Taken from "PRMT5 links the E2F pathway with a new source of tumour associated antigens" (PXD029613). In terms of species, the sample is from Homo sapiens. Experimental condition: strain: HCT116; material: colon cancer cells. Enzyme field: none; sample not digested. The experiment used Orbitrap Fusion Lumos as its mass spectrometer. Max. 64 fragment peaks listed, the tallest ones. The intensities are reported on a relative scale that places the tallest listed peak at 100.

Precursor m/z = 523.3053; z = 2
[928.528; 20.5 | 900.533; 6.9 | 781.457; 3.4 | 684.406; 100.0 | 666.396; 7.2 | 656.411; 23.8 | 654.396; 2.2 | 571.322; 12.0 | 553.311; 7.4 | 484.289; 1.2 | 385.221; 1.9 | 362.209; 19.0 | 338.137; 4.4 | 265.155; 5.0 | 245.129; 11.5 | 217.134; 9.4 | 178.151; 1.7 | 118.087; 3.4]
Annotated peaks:
  118.09 y1
  217.13 int PF-CO
  245.13 int PF
  265.16 y2
  362.21 y3
  385.22 b3
  484.29 b4
  553.31 b5-H2O
  571.32 b5
  656.41 a6
  666.40 b6-H2O
  684.41 b6
  781.46 b7
  900.53 a8
  928.53 b8
Putative peptide: RLDVSLPFV
Reliability: secure
Lower-ranked matches: -
Modified residues: none
Precursor mass error: -0.7 ppm
Bond coverage: 6 of 8
From protein: Mediator of DNA damage checkpoint protein 1 (MDC1, Q14676)
Neutral mass: 1044.596 Da